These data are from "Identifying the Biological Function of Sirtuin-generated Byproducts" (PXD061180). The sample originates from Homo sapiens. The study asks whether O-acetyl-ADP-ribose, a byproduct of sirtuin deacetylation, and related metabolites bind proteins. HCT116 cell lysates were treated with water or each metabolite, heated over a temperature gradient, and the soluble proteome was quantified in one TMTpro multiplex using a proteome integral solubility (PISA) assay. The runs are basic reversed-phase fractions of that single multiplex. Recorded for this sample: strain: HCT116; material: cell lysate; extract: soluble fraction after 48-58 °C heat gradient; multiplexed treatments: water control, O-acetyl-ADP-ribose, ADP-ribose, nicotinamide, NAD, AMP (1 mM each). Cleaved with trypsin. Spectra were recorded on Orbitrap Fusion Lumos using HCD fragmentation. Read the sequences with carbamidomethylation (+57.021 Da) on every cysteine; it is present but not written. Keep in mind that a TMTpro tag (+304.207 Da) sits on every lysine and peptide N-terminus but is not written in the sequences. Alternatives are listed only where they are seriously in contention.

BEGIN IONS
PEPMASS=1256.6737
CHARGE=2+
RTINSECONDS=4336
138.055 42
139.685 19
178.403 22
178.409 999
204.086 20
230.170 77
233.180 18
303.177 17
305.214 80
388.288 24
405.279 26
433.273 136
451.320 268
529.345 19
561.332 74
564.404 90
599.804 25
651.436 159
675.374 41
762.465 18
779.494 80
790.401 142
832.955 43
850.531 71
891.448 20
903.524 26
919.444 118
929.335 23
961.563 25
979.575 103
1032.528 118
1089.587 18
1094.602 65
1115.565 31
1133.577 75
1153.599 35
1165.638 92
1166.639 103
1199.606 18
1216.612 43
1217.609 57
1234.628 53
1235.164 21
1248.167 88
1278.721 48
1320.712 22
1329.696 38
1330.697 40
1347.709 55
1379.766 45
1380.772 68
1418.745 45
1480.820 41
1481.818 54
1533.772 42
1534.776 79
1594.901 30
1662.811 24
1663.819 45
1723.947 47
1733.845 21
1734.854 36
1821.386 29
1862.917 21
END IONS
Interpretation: QQNDELTTLADEAQSLK
ID confidence: 99%
Modified residues: only the fixed ones
Calculated monoisotopic mass: 2511.3314 Da
Error: +0.6 ppm
Cleavages seen: 16 of 16
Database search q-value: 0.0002
Species: Homo sapiens
Neutral mass: 2511.333 Da
Order not shown by the fragments: none
Peak annotations: 451.320 y1+ | 564.404 y2+ | 651.436 y3+ | 779.494 y4+ | 850.531 y5+ | 979.575 y6+ | 1094.602 y7+ | 1165.638 y8+ | 1278.721 y9+ | 1379.766 y10+ | 1480.820 y11+ | 433.273 b1+ | 561.332 b2+ | 675.374 b3+ | 790.401 b4+ | 919.444 b5+ | 1032.528 b6+ | 1133.577 b7+ | 1234.628 b8+ | 1347.709 b9+ | 1418.745 b10+ | 1533.772 b11+ | 1662.811 b12+ | 1733.845 b13+ | 762.465 y4-NH3+ | 961.563 y6-H2O+ | 1115.565 b7-H2O+ | 1216.612 b8-H2O+ | 1329.696 b9-H2O+ | 405.279 a1+ | 891.448 a5+ | 1248.167 p-NH3++ | 305.214 whole tag | 1166.639 y8+ 13C | 1217.609 b8-H2O+ 13C | 1330.697 b9-H2O+ 13C | 1380.772 y10+ 13C | 1481.818 y11+ 13C | 1663.819 b12+ 13C | 1734.854 b13+ 13C